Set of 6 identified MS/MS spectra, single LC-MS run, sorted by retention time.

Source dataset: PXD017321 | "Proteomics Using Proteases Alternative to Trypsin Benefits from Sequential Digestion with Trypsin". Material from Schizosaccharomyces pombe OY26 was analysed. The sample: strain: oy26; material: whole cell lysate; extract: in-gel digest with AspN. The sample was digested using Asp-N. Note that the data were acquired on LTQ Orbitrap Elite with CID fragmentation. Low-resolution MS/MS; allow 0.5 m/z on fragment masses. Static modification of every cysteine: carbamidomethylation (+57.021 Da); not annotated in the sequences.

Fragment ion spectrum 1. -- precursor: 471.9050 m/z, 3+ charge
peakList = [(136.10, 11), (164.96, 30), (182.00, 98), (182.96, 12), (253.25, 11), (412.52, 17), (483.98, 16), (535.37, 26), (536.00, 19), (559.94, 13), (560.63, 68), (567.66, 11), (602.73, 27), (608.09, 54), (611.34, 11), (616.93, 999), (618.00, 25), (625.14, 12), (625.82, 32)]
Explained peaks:
616.93,b10++
182.00,y1
560.63,b9++
608.09,b10-H2O++
Best hit: DRKNALEEYIY, probability 0.90
Modified residues: none; Calculated mass: 1412.6936 Da; Matched intensity: 82%

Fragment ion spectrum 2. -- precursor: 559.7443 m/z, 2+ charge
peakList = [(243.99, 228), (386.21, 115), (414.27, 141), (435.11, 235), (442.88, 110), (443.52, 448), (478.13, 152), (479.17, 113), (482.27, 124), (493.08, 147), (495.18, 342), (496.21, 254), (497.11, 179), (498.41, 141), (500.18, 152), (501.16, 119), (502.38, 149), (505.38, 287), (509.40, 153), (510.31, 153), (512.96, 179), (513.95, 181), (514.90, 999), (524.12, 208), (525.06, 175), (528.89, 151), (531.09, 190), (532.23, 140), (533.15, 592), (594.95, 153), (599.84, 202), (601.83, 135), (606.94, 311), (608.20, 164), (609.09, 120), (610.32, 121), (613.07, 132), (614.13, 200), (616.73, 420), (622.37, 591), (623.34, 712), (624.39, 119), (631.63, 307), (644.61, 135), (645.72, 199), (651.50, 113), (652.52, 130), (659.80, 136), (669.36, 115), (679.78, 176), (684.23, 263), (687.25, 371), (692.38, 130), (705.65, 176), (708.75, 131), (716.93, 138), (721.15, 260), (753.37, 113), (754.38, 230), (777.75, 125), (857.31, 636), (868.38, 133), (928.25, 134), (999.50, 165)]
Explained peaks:
243.99,b2
999.50,b9
414.27,b4
928.25,b8
386.21,a4
Best hit: DQGIM(ox)FGYAT, probability 0.90
Modified residues: oxidation on M5; Calculated mass: 1117.4750 Da; Matched intensity: 5%

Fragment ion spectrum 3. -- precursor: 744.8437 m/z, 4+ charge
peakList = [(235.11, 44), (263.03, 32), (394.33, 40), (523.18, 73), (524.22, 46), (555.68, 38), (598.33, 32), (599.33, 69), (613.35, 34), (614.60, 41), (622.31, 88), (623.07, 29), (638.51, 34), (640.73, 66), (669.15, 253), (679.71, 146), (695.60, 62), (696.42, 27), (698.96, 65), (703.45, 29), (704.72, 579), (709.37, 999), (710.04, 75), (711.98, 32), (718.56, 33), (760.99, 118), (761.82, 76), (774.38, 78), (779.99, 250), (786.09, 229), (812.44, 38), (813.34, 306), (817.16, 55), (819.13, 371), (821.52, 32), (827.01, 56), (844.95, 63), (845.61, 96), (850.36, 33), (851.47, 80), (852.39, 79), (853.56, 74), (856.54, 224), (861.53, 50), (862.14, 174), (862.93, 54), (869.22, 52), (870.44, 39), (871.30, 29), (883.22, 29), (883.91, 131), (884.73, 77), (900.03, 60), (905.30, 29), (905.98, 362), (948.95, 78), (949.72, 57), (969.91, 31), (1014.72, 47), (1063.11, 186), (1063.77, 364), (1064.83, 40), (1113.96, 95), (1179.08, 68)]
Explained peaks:
709.37,y20+++
704.72,y14++
819.13,y23+++
1063.77,b20++
669.15,y13++
779.99,y22-H2O+++
1063.11,y20++
862.14,y24+++
883.91,y17++
760.99,y15++
1113.96,y21++
622.31,b5
851.47,y7
523.18,b4
1014.72,y19++
235.11,a2
394.33,b3
263.03,b2
Best hit: DFMEVETPMMNMIAGGATAKPFVTHHN, probability 0.99
Modified residues: none; Calculated mass: 2975.3438 Da; Matched intensity: 54%

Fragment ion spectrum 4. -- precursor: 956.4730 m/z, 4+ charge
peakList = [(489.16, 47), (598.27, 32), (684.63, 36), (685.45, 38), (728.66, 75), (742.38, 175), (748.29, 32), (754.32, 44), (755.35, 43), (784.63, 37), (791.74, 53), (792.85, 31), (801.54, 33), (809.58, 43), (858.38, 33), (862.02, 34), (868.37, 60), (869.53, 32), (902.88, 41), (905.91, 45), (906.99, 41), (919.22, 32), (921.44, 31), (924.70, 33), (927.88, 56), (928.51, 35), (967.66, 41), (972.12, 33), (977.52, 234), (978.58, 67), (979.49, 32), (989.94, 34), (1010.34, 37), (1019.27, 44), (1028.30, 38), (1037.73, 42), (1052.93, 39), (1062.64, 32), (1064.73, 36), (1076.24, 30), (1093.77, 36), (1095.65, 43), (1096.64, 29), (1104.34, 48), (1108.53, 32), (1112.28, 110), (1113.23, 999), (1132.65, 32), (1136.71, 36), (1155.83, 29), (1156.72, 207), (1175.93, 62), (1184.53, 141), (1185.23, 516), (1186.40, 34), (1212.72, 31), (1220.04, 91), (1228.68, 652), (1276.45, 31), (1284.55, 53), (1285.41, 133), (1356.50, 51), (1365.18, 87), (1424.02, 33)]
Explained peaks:
977.52,y9
742.38,y20+++
1184.53,y22++
1112.28,y20++ or b21-NH3++
978.58,y9 13C
868.37,b8
754.32,b7
1095.65,b10
869.53,b8 13C
598.27,b5
1108.53,y10
1096.64,b10 13C
Best hit: DPAKWGVNVQCLSGSPANMQVYQAIMPPHGRLMGL, probability 0.90
Modified residues: only the fixed ones; Calculated mass: 3821.8626 Da; Matched intensity: 18%

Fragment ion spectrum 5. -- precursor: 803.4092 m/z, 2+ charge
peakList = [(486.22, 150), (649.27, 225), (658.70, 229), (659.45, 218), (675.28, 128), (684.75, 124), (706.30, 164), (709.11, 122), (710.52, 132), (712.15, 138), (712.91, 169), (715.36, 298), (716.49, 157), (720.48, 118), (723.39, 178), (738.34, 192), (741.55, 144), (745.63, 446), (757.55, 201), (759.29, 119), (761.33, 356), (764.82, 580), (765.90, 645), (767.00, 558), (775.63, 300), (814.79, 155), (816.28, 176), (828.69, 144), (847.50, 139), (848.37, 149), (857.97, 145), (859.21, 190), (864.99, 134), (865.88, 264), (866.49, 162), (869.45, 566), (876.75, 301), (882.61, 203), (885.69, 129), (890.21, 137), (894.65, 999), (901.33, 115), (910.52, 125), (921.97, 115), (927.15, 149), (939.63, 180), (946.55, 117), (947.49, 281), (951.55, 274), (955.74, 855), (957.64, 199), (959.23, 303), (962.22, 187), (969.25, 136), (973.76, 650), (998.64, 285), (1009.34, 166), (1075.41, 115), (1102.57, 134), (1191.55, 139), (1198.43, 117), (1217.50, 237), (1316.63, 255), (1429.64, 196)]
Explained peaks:
947.49,b10
1316.63,b14
1217.50,b13
649.27,b6
659.45,y7
957.64,y11
1429.64,b15
706.30,b7
486.22,b5
848.37,b9
1191.55,y13
1102.57,y12-H2O
759.29,b8-H2O
1075.41,b11
Best hit: DEAVAYGAAVQAAVLTG, probability 0.99
Modified residues: none; Calculated mass: 1604.8046 Da; Matched intensity: 17%

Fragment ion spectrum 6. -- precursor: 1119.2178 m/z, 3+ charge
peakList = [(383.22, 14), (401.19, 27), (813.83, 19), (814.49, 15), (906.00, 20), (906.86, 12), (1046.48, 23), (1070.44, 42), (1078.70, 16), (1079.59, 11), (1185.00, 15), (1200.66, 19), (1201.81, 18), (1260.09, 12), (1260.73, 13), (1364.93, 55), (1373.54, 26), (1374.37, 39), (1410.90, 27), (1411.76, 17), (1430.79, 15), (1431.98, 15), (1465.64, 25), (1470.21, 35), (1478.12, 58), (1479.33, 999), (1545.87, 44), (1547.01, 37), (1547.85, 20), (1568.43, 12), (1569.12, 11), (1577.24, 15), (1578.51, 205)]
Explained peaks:
1478.12,b26++
1545.87,b13
1547.01,b13 13C
401.19,y4
1373.54,b24++
906.00,y17++
Best hit: DIPFSRPILEFDDPSPETVHPEPEPIPTPS, probability 0.90
Modified residues: none; Calculated mass: 3354.6296 Da; Matched intensity: 11%